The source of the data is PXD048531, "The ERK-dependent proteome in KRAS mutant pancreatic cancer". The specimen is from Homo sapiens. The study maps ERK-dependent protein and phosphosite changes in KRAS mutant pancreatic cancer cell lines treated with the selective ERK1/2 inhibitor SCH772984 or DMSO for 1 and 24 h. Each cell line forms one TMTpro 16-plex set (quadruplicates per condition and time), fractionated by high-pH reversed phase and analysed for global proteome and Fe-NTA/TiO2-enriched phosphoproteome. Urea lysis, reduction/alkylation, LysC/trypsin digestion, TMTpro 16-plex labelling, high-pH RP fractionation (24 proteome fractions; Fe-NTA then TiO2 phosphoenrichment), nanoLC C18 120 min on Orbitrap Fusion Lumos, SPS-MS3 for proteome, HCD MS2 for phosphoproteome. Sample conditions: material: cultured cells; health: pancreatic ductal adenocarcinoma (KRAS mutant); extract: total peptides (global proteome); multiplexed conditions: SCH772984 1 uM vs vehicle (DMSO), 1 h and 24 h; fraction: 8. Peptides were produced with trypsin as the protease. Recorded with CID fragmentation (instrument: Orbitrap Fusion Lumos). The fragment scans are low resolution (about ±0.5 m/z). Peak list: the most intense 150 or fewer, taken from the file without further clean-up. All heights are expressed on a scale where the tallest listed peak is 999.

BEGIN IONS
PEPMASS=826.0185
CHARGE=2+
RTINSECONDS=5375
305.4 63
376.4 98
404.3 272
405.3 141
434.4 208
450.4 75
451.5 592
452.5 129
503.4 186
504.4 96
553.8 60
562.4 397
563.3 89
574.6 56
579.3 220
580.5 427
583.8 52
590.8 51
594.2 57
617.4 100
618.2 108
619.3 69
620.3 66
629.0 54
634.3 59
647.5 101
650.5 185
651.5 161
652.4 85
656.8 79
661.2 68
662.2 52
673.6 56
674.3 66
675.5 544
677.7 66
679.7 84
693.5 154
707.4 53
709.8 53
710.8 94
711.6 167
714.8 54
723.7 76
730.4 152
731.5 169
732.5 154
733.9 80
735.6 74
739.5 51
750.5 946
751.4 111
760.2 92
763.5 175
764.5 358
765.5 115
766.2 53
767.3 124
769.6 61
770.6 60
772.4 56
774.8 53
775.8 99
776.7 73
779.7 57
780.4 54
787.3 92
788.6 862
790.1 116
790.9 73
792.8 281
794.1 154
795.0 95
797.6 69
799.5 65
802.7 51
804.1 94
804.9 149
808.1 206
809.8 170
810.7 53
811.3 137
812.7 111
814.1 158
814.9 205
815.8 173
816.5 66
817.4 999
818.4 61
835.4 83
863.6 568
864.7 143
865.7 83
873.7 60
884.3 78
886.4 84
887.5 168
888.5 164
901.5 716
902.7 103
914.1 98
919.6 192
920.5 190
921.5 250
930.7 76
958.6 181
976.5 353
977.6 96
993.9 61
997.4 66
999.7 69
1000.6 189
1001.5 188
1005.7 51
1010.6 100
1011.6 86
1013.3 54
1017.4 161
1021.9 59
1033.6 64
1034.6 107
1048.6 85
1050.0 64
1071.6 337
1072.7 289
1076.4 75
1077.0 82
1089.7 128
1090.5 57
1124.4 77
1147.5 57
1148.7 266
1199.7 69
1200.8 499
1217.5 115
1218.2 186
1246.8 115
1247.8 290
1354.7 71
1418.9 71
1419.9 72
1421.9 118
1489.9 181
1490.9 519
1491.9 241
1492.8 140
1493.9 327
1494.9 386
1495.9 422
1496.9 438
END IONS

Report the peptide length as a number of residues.
The peptide has 9 residues.

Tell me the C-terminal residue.
K (lysine).

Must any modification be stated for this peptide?
Yes, it bears a TMTpro tag on the N-terminus and a TMTpro tag on K9.

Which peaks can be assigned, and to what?
451.5: y1 +K(+304.21), 580.5: y2 +E, 693.5: y3 +L, 750.5: y4 +G, 863.6: y5 +I, 976.5: y6 +L, 1089.7: y7 +I, 434.4: b1 +(+304.21)-E, 562.4: b2 +Q, 675.5: b3 +I, 788.6: b4 +L, 901.5: b5 +I, 958.6: b6 +G, 1071.6: b7 +L, 1200.8: b8 +E, 647.5: a3, 873.7: a5, 817.4: parent-18(2+), 452.5: y1 isotope, 563.3: b2 isotope, 751.4: y4 isotope, 864.7: y5 isotope, 902.7: b5 isotope, 977.6: y6 isotope, 1072.7: b7 isotope

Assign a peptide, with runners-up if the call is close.
(+304.21)-EQILIGLEK(+304.21) [confident, 99%]